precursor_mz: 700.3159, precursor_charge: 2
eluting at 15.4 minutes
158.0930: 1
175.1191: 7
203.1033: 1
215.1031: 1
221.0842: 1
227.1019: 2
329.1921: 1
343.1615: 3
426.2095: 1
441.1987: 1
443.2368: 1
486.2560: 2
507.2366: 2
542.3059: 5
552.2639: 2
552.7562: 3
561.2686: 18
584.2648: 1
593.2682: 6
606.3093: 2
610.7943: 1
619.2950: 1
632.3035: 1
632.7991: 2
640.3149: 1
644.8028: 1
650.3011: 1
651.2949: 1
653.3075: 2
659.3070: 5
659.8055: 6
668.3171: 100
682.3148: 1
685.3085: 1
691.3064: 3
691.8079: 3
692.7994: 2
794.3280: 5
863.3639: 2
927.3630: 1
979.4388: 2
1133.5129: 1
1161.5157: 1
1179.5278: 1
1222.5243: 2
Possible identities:
#1 VDQLSNDVNAM(+15.99)R with a sodium ion in place of a proton (+21.982 Da) (unlocalised) - 40%
#2 another sequence or form - 60%
Neutral mass: 1398.617 Da
Identified fragments: y1 = 175.1191, y4 = 507.2366, y5 = 606.3093, y10^2 = 593.2682, b2 = 215.1031, b3 = 343.1615, b7 = 794.3280, y1-NH3 = 158.0930, y3-CH4SO = 329.1921, y4-CH4SO = 443.2368, y5-CH4SO = 542.3059, y8-NH3 = 927.3630, y10-CH4SO^2 = 561.2686, y10-H2O^2 = 584.2648, b11-CH4SO = 1161.5157, precursor-CH4SO^2 = 668.3171, precursor-H2O^2 = 691.3064, precursor-NH3^2 = 691.8079

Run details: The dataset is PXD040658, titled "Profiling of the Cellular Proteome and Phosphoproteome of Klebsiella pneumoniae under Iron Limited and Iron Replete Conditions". Taxon: Escherichia coli. Recorded for this sample: strain: ATCC 700721; material: cells; treatment: iron replete (10 µM FeSO4); medium: M9 minimal medium; extract: phosphopeptide enrichment (TiO2). The protein sample was treated with trypsin for digestion. The instrument in this experiment was Orbitrap Exploris 240; ions were fragmented by HCD.